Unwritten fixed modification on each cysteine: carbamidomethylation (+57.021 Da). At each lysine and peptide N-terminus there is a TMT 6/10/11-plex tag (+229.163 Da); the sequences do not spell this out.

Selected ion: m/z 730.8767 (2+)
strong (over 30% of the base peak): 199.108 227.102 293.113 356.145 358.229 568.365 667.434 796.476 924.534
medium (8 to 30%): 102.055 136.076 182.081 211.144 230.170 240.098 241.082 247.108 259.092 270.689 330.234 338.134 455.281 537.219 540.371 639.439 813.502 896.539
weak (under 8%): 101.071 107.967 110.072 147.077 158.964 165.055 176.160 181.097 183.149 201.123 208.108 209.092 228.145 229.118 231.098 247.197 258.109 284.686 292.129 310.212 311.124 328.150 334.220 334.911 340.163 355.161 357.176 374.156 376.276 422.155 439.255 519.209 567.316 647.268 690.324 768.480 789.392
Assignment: QPLVEQPEEY
Confidence: 0.99
Modified residues: only the fixed ones
Molecular formula: C63[13C]4H102N13[15N]O22
Calculated monoisotopic mass: 1459.7398 Da
Precursor mass error: -0.6 ppm
Share of listed intensity explained: 87%
Bond coverage: 8 of 9
Peptide ends: one end was not made by the enzyme
Residues the ladder does not order: P7-E8
What each peak is: 101.071 is imm(Q), 102.055 is imm(E), 136.076 is imm(Y), 182.081 is y1, 183.149 is int PL-CO, 199.108 is int PE-CO, 201.123 is int VE-CO, 209.092 is int PE-H2O, 211.144 is int PL, 227.102 is int PE, 229.118 is int VE, 230.170 is whole tag, 231.098 is int EE-CO, 240.098 is int EQ-H2O, 241.082 is int EE-H2O, 258.109 is int EQ, 259.092 is int EE, 293.113 is y2-H2O, 310.212 is int PLV, 311.124 is y2, 330.234 is a1, 338.134 is int PEE-H2O, 355.161 is int EQP, 356.145 is int PEE, 357.176 is int VEQ, 358.229 is b1, 422.155 is y3-H2O, 439.255 is int PLVE, 455.281 is b2, 519.209 is y4-H2O, 537.219 is y4, 540.371 is a3, 567.316 is int PLVEQ, 568.365 is b3, 639.439 is a4, 647.268 is y5-H2O, 667.434 is b4, 768.480 is a5, 796.476 is b5, 896.539 is a6, 924.534 is b6

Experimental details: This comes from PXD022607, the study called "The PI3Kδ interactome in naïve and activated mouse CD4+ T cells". Biological source: Mus musculus. Conditions of this sample: material: CD4+ T cell blasts; extract: streptavidin affinity purification; mixed: p110δ-AviTag vs control pull-down, unstimulated vs TCR-stimulated. Cleaved with trypsin. The peptide ions were fragmented by HCD; the mass spectrometer was Q Exactive Plus.